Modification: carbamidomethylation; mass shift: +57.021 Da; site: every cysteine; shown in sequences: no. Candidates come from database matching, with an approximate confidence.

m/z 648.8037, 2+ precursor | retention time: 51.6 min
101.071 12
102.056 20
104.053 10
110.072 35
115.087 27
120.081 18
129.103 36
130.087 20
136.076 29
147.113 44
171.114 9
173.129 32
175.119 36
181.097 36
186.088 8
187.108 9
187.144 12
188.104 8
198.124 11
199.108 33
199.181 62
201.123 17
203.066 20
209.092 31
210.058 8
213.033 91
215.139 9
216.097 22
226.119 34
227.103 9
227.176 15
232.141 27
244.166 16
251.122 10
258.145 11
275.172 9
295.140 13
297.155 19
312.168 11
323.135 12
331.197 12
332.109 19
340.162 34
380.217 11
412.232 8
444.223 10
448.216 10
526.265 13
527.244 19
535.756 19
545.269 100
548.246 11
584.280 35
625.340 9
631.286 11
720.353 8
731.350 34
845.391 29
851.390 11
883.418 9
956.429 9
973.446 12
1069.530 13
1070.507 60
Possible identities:
1) EPPQNWPSEGR	99%
Monoisotopic mass: 1295.5895 Da | Error: +2.6 ppm | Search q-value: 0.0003 | Protein match: Multidrug resistance-associated protein 1 (mrp-4, G5EFP3) | Location: 1323-1333 | Order not fixed by the main ion series: S8-E9
Interpreted peaks: 101.07 [immonium Q] | 102.06 [a1] | 175.12 [y1] | 199.11 [a2] | 209.09 [b2-H2O] | 227.10 [b2] | 232.14 [y2] | 340.16 [int(PQN)] | 448.22 [y4] | 527.24 [y9-NH3(2+)] | 535.76 [y9(2+)] | 545.27 [y5] | 548.25 [b5-H2O] | 584.28 [y10(2+)] | 731.35 [y6] | 845.39 [y7] | 956.43 [y8-NH3] | 973.45 [y8] | 1070.51 [y9]

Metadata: Species in the dataset: Caenorhabditis elegans and Homo sapiens. The sample was digested using trypsin. Instrument: Q Exactive HF, HCD.